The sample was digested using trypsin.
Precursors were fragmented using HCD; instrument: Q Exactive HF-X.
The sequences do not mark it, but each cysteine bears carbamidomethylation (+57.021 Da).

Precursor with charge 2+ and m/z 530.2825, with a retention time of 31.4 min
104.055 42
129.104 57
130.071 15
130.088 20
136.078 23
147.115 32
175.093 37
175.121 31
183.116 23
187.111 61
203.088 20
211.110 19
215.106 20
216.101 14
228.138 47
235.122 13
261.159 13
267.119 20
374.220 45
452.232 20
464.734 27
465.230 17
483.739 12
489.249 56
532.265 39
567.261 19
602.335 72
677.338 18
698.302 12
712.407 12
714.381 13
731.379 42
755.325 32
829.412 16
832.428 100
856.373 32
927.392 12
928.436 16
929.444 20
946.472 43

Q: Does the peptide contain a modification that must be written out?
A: Nope.

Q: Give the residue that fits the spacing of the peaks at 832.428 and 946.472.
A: Observed 114.044, residue mass 114.043, matched to asparagine (N).

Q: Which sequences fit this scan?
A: INTEIDAQR
ID confidence: very strong, 99%

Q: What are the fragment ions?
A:
- y(1), 175.12
- b(2)-NH3, 211.11
- internal NT, 216.10
- b(2), 228.14
- y(3), 374.22
- y(8)-H2O++, 464.73
- y(8)-NH3++, 465.23
- y(4), 489.25
- y(5), 602.34
- y(6), 731.38
- y(7), 832.43
- y(8)-NH3, 929.44
- y(8), 946.47